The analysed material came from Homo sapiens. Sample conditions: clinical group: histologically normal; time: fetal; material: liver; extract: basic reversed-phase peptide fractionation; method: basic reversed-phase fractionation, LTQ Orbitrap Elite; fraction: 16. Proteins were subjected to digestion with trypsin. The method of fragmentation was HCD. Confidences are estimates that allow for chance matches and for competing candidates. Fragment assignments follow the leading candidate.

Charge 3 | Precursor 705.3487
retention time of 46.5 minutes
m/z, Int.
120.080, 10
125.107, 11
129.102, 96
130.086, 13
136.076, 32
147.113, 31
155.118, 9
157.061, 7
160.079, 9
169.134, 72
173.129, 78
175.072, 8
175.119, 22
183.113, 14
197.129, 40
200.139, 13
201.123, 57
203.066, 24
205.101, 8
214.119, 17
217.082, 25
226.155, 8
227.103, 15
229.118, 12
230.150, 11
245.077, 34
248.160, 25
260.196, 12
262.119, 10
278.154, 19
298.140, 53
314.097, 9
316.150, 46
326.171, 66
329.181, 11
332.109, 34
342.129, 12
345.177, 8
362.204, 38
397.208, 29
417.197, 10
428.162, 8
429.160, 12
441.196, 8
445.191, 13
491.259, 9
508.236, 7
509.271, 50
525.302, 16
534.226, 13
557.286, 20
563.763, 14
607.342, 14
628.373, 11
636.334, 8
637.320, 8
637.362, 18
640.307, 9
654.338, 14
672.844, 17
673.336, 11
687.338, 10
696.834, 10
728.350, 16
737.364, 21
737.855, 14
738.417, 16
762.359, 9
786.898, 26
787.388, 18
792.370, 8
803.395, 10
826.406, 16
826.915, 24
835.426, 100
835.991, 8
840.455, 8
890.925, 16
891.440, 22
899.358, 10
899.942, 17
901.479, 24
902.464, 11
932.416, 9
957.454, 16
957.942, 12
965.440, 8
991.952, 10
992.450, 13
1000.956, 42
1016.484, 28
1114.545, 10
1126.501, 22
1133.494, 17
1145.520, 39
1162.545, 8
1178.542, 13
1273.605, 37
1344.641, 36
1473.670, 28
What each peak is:
| m/z | ion |
|---|---|
| 147.11 | y1 +K |
| 248.16 | y2 +T |
| 362.20 | y3 +N |
| 509.27 | y4 +F |
| 637.36 | y5 +K |
| 738.42 | y6 +T |
| 901.48 | y7 +Y |
| 637.32 | y10 2+ +KED |
| 672.84 | y11 2+ +A |
| 737.36 | y12 2+ +E |
| 786.90 | y13 2+ +V |
| 835.43 | y14 2+ +P |
| 899.94 | y15 2+ +E |
| 957.45 | y16 2+ +D |
| 201.12 | b2 +LS |
| 316.15 | b3 +D |
| 445.19 | b4 +E |
| 803.40 | b14 2+ |
| 129.10 | y1-H2O |
| 130.09 | y1-NH3 |
| 230.15 | y2-H2O |
| 345.18 | y3-NH3 |
| 491.26 | y4-H2O |
| 728.35 | y12-H2O 2+ |
| 826.92 | y14-NH3 2+ |
| 891.44 | y15-NH3 2+ |
| 183.11 | b2-H2O |
| 298.14 | b3-H2O |
| 173.13 | a2 |
| 417.20 | a4 |
| 169.13 | PV-CO internal |
| 175.07 | SD-CO internal |
| 197.13 | PV internal |
| 200.14 | AK internal |
| 203.07 | SD internal |
| 217.08 | DE-CO internal |
| 227.10 | EP internal |
| 229.12 | VE internal |
| 245.08 | DE internal |
| 262.12 | FN internal |
| 314.10 | SDE-H2O internal |
| 326.17 | EPV internal |
| 329.18 | EAK internal |
| 332.11 | SDE internal |
| 342.13 | DEP internal |
| 397.21 | PVEA internal |
| 429.16 | SDEP internal |
| 441.20 | DEPV internal |
| 525.30 | PVEAK internal |
| 120.08 | F immonium |
| 136.08 | Y immonium |
Top candidate: LSDEPVEAKEDYTKFNTK 99%
Chemical formula: C93H144N22O34; Monoisotopic mass: 2113.0215 Da; Mass error: +1.3 ppm; Intensity explained: 66%; Bond coverage: 14 of 17; From protein: Ribonuclease H2 subunit B (RNASEH2B, Q5TBB1); Organism: Homo sapiens; Measured neutral mass: 2113.024 Da; Residues the ladder does not order: L1-S2, K9-D11